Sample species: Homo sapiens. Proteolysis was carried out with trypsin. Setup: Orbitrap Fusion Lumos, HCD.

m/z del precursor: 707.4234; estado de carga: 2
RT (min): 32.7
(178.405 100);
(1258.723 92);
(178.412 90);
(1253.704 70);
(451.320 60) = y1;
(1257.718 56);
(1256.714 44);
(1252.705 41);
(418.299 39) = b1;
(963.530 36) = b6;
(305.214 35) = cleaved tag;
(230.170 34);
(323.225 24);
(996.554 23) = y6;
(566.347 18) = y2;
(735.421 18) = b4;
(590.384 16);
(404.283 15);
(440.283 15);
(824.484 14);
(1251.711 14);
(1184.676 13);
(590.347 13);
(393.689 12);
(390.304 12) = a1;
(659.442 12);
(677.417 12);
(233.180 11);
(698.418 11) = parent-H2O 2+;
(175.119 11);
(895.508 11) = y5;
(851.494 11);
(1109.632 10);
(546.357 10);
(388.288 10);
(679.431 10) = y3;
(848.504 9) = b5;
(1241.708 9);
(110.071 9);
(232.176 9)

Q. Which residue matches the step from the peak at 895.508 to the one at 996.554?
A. The step is 101.046; threonine (T) has residue mass 101.048 and matches it.

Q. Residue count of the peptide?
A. It has 7 residues.

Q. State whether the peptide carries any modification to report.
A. Yes. Reportable: a TMTpro tag on the N-terminus and a TMTpro tag on K7.

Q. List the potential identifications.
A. [+304.2071]-LTSELDK[+304.2071]
Estimated confidence: almost certain